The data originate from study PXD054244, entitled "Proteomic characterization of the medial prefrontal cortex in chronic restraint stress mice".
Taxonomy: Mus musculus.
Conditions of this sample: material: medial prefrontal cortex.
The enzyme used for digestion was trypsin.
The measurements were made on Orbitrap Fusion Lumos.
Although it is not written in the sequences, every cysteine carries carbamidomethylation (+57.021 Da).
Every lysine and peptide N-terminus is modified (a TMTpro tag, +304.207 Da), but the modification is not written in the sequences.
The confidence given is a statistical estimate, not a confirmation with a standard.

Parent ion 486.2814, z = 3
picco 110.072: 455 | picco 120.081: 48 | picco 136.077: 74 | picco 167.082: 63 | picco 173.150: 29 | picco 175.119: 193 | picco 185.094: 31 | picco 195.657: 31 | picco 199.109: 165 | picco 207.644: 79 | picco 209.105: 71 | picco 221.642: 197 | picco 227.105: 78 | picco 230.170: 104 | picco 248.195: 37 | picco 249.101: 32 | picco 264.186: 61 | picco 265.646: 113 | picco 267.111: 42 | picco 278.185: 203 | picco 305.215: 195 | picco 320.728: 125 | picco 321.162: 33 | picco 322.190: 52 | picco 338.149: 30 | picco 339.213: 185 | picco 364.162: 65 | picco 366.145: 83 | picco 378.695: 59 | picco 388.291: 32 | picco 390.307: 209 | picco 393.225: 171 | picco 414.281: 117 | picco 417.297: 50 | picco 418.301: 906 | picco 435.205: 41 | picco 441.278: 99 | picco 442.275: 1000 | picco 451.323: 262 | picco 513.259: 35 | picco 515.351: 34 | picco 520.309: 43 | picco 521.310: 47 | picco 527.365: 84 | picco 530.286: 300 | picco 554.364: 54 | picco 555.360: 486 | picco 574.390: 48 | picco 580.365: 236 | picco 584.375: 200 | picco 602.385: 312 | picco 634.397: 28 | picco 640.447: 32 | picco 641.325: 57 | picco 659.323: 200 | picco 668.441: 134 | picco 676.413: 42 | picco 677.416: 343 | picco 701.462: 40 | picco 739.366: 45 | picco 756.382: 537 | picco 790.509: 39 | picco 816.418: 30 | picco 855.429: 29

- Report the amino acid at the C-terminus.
  Arginine, i.e. R.

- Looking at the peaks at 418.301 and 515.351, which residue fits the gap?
  They sit 97.050 apart, and that matches proline (P) (residue mass 97.053).

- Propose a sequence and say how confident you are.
  IPSVPEHAFR
P(correct): 0.99

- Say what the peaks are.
  110.07 (immonium H); 120.08 (immonium F); 167.08 (int. PS-H2O); 175.12 (y1); 185.09 (int. PS); 199.11 (int. PE-CO); 209.11 (int. HA); 227.11 (int. PE); 249.10 (int. EH-H2O); 265.65 (y4++); 267.11 (int. EH); 305.22 (intact tag); 321.16 (y5-H2O++); 322.19 (y2); 338.15 (int. EHA); 364.16 (int. PEH); 378.70 (y6++); 390.31 (a1); 393.23 (y3); 418.30 (b1); 513.26 (y4-NH3); 515.35 (b2); 530.29 (y4); 574.39 (a3); 584.38 (b3-H2O); 602.39 (b3); 641.33 (y5-H2O); 659.32 (y5); 701.46 (b4); 756.38 (y6)

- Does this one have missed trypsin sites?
  No site was missed.